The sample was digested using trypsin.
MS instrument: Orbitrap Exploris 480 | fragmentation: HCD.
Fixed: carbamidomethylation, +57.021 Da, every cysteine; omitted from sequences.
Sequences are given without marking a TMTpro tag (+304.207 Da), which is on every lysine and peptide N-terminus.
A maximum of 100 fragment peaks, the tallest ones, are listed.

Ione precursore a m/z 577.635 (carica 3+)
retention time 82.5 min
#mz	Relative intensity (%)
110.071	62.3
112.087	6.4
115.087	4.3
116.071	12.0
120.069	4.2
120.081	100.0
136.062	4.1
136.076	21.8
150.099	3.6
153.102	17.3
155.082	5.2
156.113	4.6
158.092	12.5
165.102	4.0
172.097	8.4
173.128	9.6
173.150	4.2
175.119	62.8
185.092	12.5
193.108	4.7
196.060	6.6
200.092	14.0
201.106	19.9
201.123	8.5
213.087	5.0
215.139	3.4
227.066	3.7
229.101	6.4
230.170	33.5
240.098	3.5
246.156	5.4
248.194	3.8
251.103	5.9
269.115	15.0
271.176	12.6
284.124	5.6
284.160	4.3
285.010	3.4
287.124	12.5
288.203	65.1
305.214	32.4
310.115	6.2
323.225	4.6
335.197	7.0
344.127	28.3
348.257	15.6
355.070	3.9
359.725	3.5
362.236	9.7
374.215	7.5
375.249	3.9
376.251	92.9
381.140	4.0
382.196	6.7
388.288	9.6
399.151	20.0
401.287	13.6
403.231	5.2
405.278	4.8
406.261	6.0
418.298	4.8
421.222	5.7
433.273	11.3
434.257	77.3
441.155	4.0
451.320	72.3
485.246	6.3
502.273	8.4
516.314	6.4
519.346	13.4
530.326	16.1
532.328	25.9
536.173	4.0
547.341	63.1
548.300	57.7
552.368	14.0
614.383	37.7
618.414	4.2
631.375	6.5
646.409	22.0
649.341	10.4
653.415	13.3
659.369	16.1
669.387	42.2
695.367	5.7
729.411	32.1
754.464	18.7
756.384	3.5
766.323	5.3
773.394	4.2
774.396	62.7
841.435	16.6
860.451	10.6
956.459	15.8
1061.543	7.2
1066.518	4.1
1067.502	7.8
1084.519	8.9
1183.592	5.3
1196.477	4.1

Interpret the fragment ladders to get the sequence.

Precursor m/z = 577.635, charge = 3+, neutral mass = 1729.883 Da.

Reading from the C-terminal end, the y series starts at water plus a proton (19.018):
y1 451.320: +432.302 = K(+304.21)
y2 614.383: +163.063 = Y
y3 729.411: +115.028 = D
y4 860.451: +131.040 = M
From the last y ion to the intact peptide (MH+): 870.44 = a gap, left open

Take a proton (1.007) as the start and read the b series from the N-terminus:
b1 376.251: +375.244 = A with the terminal +304.21
b3 530.326: +154.075 = maybe G + P; order not shown
b4 659.369: +129.043 = E
b5 774.396: +115.027 = D

The complement of y 860.451 lies 97.05 from b 774.396: P

Result: A[gap 154.075]EDPMDYK, incomplete where a mass is shown.

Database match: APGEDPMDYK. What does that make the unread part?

- PG: calculated 154.074, observed 154.075
Calculated mass 1729.884 Da; observed 1729.883 Da.

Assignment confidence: 0.99
Explained peaks: 451.320: y1+; 614.383: y2+; 729.411: y3+; 860.451: y4+; 376.251: b1+; 530.326: b3+; 659.369: b4+; 774.396: b5+; 756.384: b5-H2O+; 348.257: a1+; 631.375: a4+; 284.124: int PGE; 344.127: int DPM; 399.151: int PGED; 136.076: imm Y; 305.214: whole tag
Likely also present: EIVQDGDHMIIR/3 at m/z 577.31, with 175.119: y1+; 288.203: y2+; 401.287: y3+; 532.328: y4+; 547.341: b2+; 646.409: b3+; 669.387: y5+; 841.435: y7+; 956.459: y8+; 1061.543: b7+; 1084.519: y9+; 1183.592: y10+